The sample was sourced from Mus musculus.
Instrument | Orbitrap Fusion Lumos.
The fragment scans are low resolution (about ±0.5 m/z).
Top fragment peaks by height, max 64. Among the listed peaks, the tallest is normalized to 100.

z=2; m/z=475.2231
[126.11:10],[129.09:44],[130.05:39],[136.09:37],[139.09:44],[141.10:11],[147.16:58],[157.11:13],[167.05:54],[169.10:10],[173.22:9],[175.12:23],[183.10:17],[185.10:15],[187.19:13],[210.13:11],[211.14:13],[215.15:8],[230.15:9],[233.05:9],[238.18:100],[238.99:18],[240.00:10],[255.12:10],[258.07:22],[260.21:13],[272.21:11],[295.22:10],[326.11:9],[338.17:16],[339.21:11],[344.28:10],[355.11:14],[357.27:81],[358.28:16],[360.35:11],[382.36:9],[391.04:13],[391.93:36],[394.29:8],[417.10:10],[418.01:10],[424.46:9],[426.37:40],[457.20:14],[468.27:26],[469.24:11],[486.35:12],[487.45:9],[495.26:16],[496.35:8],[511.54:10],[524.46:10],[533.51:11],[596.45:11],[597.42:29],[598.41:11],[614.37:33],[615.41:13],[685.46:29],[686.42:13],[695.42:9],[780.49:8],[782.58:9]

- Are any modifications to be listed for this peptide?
  Yes. On the peptide: phosphorylation on S1.

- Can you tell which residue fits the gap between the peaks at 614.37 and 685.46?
  Observed difference: 71.09. Matching residue: alanine (A). Residue mass: 71.04.

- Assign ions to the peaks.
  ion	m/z
y1	147.16
y2	260.21
y3	357.27
y4	486.35
y5	614.37
y6	685.46
y7	782.58
y7++	391.93
y1-H2O	129.09
b2-H3PO4	167.05
b3-H3PO4	238.18
b5-H3PO4	495.26
p-H3PO4++	426.37
y3 isotope	358.28
y5 isotope	615.41
y6 isotope	686.42

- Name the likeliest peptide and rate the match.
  {"S[Phospho]PAQEPLK": "secure"}